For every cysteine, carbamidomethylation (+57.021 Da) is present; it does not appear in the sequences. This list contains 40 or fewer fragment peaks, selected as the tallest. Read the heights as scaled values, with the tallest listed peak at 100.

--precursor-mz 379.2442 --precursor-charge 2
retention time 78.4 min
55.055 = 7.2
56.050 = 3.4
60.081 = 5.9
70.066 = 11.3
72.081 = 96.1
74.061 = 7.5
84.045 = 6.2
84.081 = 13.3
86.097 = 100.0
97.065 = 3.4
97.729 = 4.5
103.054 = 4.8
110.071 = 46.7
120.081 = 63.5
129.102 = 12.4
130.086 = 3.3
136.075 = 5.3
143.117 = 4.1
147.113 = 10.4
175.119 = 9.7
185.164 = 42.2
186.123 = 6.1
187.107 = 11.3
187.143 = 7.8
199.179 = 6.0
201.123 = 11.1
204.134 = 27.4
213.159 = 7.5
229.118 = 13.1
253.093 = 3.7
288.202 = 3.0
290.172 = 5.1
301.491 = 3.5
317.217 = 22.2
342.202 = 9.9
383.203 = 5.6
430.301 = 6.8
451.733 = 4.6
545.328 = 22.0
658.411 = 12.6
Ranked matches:
1. VLDILGK, probability 99%
Formula: C35H64N8O10; Calculated mass: 756.4745 Da; Matched intensity: 66%; Backbone bonds with an ion: 6 of 6; Protein match: Nicotinamide phosphoribosyltransferase (Nampt, Q99KQ4); Position in protein: 324-330; Taxon: Mus musculus; Neutral mass: 756.474 Da; Stretches of unproven order: none
Assigned peaks:
* 72.08 = immonium V
* 84.08 = immonium K-NH3
* 86.10 = immonium L/I
* 129.10 = y(1)-H2O
* 130.09 = y(1)-NH3
* 147.11 = y(1)
* 185.16 = a(2)
* 186.12 = y(2)-H2O
* 187.11 = y(2)-NH3
* 201.12 = internal-LD-CO
* 204.13 = y(2)
* 213.16 = b(2)
* 229.12 = internal-LD
* 317.22 = y(3)
* 342.20 = internal-LDI
* 430.30 = y(4)
* 545.33 = y(5)
* 658.41 = y(6)

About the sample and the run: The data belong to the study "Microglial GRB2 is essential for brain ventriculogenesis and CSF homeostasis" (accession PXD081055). The sample was taken from Mus musculus. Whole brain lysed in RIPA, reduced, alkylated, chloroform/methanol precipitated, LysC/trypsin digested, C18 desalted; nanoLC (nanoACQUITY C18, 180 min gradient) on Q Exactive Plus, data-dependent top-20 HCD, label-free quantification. Experimental condition: material: whole brain; genotype: wild type (Grb2 fl/fl control). Peptides were generated by digestion with trypsin. Spectra from Q Exactive Plus, fragmentation method HCD.